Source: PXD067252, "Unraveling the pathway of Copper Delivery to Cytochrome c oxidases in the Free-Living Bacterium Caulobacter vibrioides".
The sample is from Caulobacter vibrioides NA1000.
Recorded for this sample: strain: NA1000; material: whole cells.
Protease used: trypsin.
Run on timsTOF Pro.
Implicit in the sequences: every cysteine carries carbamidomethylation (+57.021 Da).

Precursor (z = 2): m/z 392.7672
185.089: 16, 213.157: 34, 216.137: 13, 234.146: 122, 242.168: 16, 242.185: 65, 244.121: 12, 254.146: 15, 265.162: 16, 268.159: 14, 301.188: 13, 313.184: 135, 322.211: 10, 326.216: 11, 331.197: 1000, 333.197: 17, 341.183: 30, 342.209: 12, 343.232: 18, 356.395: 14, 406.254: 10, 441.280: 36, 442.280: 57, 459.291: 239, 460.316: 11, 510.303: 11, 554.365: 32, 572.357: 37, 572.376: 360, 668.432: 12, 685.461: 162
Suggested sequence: VILKPSK - confident
PTMs: none
Monoisotopic mass: 783.5218 Da
From protein: Magnesium and cobalt efflux protein corC-like protein (CCNA_00369, A0A0H3C5Q3)
Residues: 423-429
Precursor neutral mass: 783.520 Da
Residues the ladder does not order: S6-K7
Assignments: y3+ at 331.197, y5+ at 572.376, y4+ at 459.291, y6+ at 685.461, y3-H2O+ at 313.184, y2+ at 234.146, internal-LK at 242.185, y4-H2O+ at 441.280, b2+ at 213.157, y5-H2O+ at 554.365, y6++ at 343.232, y2-H2O+ at 216.137, y6-NH3+ at 668.432